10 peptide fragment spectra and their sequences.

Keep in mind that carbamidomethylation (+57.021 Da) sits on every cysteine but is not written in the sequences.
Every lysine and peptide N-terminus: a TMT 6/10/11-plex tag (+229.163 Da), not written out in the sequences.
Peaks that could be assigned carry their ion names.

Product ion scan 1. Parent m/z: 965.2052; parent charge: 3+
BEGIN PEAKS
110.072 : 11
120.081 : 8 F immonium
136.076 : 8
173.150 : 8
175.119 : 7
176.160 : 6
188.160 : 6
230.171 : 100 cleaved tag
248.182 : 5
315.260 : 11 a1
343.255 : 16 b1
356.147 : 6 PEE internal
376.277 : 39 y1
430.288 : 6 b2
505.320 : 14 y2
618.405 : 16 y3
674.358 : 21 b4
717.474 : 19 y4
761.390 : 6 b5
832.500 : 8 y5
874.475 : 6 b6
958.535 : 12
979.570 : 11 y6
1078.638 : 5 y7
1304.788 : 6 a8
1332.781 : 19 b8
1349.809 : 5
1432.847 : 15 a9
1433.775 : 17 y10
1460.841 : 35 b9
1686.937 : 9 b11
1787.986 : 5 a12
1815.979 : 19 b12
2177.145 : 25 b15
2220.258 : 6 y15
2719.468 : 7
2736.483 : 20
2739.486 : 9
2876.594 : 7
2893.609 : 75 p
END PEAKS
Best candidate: LSEDSLTKQPEEVFDVLEK (confidence 99%)

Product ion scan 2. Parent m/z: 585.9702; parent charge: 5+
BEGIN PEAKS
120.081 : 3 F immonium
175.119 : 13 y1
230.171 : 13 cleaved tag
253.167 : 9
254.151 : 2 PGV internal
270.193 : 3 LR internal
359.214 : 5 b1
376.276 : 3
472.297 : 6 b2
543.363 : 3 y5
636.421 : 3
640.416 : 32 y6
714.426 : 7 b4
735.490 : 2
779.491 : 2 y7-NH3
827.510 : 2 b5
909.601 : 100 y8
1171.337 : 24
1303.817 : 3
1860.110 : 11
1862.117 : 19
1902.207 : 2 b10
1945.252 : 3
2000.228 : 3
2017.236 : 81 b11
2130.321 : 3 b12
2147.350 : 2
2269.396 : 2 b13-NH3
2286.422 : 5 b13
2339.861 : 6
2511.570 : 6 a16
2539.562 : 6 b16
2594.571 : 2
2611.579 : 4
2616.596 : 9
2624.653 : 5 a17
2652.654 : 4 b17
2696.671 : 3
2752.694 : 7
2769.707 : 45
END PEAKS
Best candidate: ELLEIVKKNFDLRPGVIVR (confidence 99%)

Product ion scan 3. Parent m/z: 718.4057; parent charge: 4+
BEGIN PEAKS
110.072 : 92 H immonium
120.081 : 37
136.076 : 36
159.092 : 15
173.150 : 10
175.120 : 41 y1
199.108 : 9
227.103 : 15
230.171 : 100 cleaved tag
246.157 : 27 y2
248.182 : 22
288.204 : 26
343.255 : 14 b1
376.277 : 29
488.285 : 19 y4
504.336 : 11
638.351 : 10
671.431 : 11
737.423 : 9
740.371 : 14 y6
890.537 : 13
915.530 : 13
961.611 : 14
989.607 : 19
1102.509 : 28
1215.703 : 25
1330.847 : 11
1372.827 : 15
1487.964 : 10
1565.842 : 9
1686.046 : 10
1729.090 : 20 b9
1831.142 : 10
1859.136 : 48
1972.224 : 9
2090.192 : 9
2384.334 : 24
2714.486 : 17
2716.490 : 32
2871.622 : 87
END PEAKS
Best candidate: LTAKKQELEEICHDLEAR (confidence 90%)

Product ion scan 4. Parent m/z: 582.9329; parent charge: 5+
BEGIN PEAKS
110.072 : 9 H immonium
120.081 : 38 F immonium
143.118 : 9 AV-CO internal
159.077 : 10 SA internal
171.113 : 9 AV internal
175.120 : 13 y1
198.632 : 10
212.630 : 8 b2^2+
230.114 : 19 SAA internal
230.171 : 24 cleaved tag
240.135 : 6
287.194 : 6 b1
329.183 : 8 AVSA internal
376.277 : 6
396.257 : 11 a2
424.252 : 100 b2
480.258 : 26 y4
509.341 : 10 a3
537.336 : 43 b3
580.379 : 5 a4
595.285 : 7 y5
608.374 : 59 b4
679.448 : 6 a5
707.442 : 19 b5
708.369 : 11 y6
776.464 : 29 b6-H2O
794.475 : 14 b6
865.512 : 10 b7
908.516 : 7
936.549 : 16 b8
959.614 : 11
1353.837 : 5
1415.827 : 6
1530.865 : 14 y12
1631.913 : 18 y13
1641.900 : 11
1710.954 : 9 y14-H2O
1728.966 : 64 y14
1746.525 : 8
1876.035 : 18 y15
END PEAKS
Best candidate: GHIAVSAAVFPTGTKGHLLDSFAR (confidence 99%)

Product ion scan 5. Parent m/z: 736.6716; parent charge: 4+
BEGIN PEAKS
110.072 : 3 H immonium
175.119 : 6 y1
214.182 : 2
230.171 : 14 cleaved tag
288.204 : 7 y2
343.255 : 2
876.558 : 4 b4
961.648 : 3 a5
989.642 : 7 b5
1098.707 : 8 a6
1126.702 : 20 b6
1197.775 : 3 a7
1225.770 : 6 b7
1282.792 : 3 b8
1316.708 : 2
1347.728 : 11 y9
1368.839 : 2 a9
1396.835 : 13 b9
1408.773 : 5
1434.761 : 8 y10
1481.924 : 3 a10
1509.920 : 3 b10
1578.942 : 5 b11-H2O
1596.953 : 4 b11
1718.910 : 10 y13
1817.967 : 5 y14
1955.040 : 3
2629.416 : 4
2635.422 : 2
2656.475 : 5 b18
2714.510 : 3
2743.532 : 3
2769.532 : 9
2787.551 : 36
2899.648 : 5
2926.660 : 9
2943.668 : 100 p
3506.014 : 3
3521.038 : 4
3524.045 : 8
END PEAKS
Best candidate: TSTKLHVGNISPTCTNKELR (confidence 99%)

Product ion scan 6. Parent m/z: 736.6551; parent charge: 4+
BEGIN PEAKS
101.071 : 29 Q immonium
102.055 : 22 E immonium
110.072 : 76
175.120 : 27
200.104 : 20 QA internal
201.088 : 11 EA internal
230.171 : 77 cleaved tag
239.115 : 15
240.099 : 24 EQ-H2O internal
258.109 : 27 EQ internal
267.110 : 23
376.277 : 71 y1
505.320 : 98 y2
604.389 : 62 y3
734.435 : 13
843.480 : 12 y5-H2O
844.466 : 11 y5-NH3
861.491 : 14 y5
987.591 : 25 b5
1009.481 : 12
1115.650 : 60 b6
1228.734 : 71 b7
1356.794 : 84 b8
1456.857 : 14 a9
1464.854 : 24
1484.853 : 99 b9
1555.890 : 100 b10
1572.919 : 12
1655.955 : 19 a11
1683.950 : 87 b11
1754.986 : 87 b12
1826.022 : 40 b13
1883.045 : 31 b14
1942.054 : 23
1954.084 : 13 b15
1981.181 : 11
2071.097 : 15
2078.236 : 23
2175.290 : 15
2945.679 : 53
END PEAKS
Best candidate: AEAEKQLQQAQAAGAEQEVEK (confidence 99%)

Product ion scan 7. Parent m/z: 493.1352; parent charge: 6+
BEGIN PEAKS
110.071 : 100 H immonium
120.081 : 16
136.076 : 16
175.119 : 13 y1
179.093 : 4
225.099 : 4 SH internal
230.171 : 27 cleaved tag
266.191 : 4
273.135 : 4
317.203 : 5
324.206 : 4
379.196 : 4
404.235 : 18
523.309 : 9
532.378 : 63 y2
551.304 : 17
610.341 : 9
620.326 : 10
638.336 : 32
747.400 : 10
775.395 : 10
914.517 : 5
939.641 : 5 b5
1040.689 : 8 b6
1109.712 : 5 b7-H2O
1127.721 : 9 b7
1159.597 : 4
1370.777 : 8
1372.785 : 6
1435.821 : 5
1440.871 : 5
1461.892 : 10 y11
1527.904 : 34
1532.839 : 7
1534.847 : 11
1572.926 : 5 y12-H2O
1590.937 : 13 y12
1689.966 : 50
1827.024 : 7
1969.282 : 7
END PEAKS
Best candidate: IKPAATSHVEGSGGVSAKGKR (confidence 90%)

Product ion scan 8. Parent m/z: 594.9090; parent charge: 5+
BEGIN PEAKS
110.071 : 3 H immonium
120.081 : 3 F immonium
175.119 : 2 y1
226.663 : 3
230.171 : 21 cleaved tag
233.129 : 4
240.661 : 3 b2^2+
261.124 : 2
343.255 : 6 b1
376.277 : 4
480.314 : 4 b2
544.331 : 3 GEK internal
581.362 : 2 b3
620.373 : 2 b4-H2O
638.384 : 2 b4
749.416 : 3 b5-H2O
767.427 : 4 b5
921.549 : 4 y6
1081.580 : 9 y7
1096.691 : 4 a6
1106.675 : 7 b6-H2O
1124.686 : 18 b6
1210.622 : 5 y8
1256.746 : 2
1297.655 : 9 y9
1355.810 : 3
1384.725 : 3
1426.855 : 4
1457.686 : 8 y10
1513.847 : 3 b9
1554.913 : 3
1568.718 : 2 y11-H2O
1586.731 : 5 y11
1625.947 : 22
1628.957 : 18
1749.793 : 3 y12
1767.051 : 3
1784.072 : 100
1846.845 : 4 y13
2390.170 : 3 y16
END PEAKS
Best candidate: IHTGEKPYECSECGKAFNR (confidence 99%)

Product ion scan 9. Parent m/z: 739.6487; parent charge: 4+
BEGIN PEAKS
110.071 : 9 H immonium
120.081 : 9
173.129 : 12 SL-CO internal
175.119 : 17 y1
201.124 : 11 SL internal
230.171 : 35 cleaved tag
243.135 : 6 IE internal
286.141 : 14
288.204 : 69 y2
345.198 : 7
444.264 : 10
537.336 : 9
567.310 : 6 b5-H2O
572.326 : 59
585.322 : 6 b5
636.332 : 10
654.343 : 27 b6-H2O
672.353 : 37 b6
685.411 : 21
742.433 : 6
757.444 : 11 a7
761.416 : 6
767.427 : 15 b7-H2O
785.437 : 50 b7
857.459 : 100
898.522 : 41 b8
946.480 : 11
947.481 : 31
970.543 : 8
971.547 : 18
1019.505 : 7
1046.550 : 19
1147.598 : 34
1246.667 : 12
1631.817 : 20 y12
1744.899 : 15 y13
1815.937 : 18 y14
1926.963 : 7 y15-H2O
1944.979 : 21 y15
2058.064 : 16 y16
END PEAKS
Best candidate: GPGGSSLLIEALSNSSHKCQADIR (confidence 90%)

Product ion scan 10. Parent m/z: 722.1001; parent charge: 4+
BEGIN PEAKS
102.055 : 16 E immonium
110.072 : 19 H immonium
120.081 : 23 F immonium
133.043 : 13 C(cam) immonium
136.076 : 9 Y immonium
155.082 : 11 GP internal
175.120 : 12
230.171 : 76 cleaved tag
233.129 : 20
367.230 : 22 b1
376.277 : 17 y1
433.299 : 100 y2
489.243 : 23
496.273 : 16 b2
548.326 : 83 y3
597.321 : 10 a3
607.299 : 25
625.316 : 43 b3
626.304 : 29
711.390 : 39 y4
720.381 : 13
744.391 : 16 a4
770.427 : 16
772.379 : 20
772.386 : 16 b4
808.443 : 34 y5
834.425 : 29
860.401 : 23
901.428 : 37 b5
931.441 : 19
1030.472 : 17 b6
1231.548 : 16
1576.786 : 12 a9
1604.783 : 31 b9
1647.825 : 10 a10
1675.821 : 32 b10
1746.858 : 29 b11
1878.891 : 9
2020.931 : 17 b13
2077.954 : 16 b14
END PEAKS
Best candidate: HEEFEEGCKAACNGPYDGK (confidence 99%)

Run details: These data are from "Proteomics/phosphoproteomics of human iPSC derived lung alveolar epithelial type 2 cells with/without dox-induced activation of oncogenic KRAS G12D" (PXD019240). The analysed material came from Homo sapiens. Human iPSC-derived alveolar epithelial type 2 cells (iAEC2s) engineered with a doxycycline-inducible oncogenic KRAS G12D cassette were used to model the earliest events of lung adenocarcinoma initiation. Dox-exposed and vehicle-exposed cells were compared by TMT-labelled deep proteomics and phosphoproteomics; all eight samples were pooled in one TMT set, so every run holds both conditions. Enzyme: trypsin. The peptides were measured on Q Exactive HF-X. Multiply charged fragments may be listed at their singly charged m/z, since the data were charge-deconvoluted.